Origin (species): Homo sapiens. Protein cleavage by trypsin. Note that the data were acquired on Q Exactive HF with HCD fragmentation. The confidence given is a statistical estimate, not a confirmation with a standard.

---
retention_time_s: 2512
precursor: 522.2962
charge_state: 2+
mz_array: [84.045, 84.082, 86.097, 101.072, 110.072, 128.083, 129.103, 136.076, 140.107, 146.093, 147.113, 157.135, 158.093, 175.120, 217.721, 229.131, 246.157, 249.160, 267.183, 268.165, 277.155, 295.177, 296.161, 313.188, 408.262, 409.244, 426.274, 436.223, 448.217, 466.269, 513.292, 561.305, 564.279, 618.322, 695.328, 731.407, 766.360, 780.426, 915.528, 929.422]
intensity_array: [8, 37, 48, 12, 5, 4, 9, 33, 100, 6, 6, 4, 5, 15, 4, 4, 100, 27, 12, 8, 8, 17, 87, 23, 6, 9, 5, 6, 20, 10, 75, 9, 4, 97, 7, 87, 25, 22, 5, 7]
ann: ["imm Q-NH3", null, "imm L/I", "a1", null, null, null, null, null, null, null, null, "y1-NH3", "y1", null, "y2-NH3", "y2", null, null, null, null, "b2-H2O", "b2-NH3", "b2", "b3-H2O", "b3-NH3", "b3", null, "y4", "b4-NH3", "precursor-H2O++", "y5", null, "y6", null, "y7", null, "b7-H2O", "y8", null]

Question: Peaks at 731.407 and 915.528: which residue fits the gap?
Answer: With a residue mass of 184.121, lysine (K) with propionylation matches the gap of 184.121.

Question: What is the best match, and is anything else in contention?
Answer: QK[+56.0262]IGLSDAR
Chance of being right: 90%
Other possibilities: none

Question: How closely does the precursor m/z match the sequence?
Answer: We calculate m/z 522.2958, so the error is +0.7 ppm.

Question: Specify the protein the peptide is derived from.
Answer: Polymerase delta-interacting protein 3 (POLDIP3, Q9BY77), residues 58 to 66.

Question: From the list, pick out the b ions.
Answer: b2 and b3.

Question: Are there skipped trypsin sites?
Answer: No.